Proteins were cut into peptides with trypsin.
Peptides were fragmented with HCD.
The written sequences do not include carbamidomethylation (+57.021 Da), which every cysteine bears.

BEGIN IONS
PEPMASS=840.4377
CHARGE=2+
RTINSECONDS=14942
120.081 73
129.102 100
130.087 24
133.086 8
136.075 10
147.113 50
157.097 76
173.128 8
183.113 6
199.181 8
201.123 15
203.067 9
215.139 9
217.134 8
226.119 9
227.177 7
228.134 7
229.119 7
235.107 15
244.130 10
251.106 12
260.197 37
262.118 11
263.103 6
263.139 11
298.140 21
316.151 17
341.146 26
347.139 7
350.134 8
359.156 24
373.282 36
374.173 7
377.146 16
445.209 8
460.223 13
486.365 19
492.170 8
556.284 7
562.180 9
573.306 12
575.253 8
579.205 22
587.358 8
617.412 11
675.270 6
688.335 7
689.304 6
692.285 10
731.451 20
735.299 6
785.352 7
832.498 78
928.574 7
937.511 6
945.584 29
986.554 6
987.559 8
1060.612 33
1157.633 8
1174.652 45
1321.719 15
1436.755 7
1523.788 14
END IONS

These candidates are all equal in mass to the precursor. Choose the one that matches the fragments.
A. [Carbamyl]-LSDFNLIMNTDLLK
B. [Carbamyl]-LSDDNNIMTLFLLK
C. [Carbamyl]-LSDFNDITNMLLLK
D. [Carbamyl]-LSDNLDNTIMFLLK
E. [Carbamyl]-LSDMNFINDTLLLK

C, [Carbamyl]-LSDFNDITNMLLLK.

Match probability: 0.99
Ion assignments: imm(F) = 120.08; a1+ = 129.10; y1-NH3+ = 130.09; y1+ = 147.11; b1+ = 157.10; internal LL-CO = 199.18; internal DI-CO = 201.12; internal SD = 203.07; internal IT = 215.14; b2-H2O+ = 226.12; internal LL = 227.18; internal DI = 229.12; internal DF-CO = 235.11; b2+ = 244.13; y2+ = 260.20; internal FN = 262.12; internal DF = 263.10; b3-H2O+ = 341.15; internal TNM = 347.14; internal SDF = 350.13; b3+ = 359.16; y3+ = 373.28; internal DFN = 377.15; internal ITNM = 460.22; y4+ = 486.37; internal DFND = 492.17; y5+ = 617.41; y6+ = 731.45; b6+ = 735.30; y7+ = 832.50; y8+ = 945.58; y9+ = 1060.61; y10-NH3+ = 1157.63; y10+ = 1174.65; y11+ = 1321.72; y12+ = 1436.76; y13+ = 1523.79